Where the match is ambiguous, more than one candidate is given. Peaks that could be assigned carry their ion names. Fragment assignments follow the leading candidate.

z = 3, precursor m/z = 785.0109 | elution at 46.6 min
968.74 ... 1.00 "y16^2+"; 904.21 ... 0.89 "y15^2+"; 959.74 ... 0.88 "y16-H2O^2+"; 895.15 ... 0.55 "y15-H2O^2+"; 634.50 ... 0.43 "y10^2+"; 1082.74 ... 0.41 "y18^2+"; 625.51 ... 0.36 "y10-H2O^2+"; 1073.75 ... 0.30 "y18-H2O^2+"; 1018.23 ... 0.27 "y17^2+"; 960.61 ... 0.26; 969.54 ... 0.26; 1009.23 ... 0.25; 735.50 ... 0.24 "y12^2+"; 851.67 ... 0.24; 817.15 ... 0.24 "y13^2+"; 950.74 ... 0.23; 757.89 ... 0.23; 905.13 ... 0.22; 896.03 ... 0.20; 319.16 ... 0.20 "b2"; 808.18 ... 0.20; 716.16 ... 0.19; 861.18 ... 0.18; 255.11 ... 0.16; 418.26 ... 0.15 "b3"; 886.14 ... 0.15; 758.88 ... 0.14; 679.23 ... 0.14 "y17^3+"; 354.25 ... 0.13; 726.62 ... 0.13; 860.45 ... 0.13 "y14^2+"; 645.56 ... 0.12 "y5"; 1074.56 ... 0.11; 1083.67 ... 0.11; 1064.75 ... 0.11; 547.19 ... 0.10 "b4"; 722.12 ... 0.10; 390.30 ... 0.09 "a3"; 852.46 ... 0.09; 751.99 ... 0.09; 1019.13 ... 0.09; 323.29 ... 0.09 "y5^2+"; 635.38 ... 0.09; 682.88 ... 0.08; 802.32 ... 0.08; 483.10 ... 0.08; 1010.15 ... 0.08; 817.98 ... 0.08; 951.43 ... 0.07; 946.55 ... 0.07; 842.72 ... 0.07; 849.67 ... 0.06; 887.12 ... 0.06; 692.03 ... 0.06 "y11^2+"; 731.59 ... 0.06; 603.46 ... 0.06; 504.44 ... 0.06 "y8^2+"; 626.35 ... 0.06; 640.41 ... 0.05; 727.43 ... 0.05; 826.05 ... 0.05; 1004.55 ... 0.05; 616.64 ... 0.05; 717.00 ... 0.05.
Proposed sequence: (ac)-M(ox)EVESSYSDFISC(cam)DRTGRR
Confidence: almost certain, 99%
Modified residues: acetylation on the N-terminus, oxidation on M1 and carbamidomethylation on C13
Formula: C95H149N29O37S2
Theoretical neutral mass: 2352.0111 Da
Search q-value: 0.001
Protein match: cAMP-dependent protein kinase inhibitor gamma (Pkig, F7F4X2)
Protein positions: 126-144
Precursor neutral mass: 2352.011 Da
Order taken from the database: F10-I11, S12-D14, R15-R19

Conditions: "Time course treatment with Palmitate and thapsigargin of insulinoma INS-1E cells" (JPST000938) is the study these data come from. Sample origin: Rattus rattus. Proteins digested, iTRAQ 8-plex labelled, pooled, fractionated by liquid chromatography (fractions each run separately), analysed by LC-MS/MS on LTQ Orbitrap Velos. Recorded for this sample: material: INS-1E insulinoma cells; strain: INS-1E. Proteins were cut into peptides with trypsin. The measurements used LTQ Orbitrap Velos as the mass spectrometer and CID for fragmentation. The fragment scans are low resolution (about ±0.5 m/z).